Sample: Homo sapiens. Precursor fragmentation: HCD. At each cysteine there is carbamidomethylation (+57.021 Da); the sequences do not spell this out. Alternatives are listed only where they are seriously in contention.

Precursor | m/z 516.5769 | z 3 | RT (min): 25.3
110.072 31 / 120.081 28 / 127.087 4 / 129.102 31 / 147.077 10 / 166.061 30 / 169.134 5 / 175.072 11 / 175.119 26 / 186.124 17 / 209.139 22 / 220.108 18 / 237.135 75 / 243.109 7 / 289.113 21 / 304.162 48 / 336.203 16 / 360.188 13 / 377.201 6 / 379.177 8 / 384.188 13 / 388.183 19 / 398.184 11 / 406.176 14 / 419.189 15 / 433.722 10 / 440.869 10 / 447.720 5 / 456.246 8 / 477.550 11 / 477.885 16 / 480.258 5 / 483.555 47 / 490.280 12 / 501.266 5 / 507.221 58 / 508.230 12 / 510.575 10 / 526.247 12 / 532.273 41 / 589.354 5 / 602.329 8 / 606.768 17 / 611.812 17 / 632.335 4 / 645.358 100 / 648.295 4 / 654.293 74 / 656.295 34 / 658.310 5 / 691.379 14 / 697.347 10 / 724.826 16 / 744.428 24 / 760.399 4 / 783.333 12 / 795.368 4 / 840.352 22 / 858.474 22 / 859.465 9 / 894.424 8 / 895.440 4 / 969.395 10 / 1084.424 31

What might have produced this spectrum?
VHVKDEGEFTCRA (90%)

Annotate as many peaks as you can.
{"406.176": "y3", "507.221": "y4", "654.293": "y5", "783.333": "y6", "840.352": "y7", "969.395": "y8", "1084.424": "y9", "606.768": "y10²⁺", "656.295": "y11²⁺", "724.826": "y12²⁺", "483.555": "y12³⁺", "237.135": "b2", "336.203": "b3", "894.424": "b8", "447.720": "b8²⁺", "209.139": "a2", "510.575": "prec-H2O³⁺", "110.072": "Imm-H", "120.081": "Imm-F"}